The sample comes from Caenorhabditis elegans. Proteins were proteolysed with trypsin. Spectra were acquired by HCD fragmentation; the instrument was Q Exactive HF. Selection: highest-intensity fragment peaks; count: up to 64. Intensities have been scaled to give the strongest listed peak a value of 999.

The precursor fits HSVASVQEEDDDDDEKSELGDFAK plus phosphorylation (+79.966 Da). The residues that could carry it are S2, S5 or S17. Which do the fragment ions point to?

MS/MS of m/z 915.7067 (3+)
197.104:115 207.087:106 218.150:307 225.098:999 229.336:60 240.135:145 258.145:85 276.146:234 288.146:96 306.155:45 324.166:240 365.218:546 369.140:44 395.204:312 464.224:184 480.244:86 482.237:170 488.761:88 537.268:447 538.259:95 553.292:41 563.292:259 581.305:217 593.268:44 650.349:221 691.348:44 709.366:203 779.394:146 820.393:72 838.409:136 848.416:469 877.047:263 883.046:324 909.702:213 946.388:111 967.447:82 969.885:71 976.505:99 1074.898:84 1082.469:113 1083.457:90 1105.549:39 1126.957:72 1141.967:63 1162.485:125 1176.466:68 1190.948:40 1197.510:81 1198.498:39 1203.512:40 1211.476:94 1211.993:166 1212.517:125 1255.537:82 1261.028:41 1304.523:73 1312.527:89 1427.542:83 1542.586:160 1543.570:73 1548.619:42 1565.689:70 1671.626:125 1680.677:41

The modification must be on S17, not on S5, to fit b5 at 482.237, b6 at 581.305 and b7 at 709.366. The assignment to S17 agrees with b2 at 225.098, b3 at 324.166 and b4 at 395.204, while the assignment to S2 does not. Modification site S17, peptide HSVASVQEEDDDDDEKS[+79.9663]ELGDFAK.

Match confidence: secure
Fragment ions: 197.10 [a2], 207.09 [b2-H2O], 218.15 [y2], 225.10 [b2], 240.14 [int(EK-H2O)], 258.15 [int(EK)], 306.16 [b3-H2O], 324.17 [b3], 365.22 [y3], 395.20 [b4], 464.22 [b5-H2O], 480.24 [y4], 482.24 [b5], 488.76 [y9-H3PO4^2], 537.27 [y5], 563.29 [b6-H2O], 581.31 [b6], 593.27 [y10-H2O^2], 650.35 [y6], 691.35 [b7-H2O], 709.37 [b7], 779.39 [y7], 820.39 [b8-H2O], 838.41 [b8], 848.42 [y8-H3PO4], 883.05 [precursor-H3PO4^3], 909.70 [precursor-H2O^3], 946.39 [y8], 967.45 [b9], 969.89 [y17-H3PO4^2], 976.51 [y9-H3PO4], 1082.47 [b10], 1083.46 [y19-H3PO4^2], 1105.55 [y10-H3PO4], 1126.96 [y20-H3PO4^2], 1141.97 [b21-H3PO4^2], 1162.49 [y21-H3PO4^2], 1190.95 [b21^2], 1197.51 [b11], 1203.51 [y10], 1211.48 [y21^2], 1255.54 [y23-H3PO4^2], 1261.03 [y22^2], 1304.52 [y23^2], 1312.53 [b12], 1427.54 [b13], 1542.59 [b14], 1548.62 [y13], 1671.63 [b15], 1680.68 [y15-H3PO4]